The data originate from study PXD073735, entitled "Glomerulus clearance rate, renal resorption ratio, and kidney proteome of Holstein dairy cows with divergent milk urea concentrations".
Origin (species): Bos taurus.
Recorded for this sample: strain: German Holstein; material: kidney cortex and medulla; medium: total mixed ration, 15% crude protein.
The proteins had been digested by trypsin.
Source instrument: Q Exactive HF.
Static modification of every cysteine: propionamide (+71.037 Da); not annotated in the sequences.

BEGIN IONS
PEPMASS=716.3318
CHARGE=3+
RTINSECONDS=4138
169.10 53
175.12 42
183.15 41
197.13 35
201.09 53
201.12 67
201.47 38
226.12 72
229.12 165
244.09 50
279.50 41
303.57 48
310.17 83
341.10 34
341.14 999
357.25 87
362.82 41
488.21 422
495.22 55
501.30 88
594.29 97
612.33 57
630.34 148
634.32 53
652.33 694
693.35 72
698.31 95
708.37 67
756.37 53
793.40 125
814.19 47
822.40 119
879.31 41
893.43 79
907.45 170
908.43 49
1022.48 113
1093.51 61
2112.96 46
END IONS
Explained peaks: y3 at 357.25; b4 at 495.22; y5 at 501.30; b5 at 594.29; y6-18 at 612.33; y6 at 630.34; b6 at 693.35; y7 at 793.40; b7 at 822.40; b8 at 893.43; y8 at 907.45; b9 at 1022.48; b10 at 1093.51
Shortlist: {"DELHVVEAEAM[+15.9949]NYEGSPIK": "90%"}
Formula: C92H143N23O34S | Calculated mass: 2145.9889 Da | Matched intensity: 27% | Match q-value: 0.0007 | Precursor neutral mass: 2145.974 Da | Order not fixed by the main ion series: D1-H4, G15-S16, P17-K19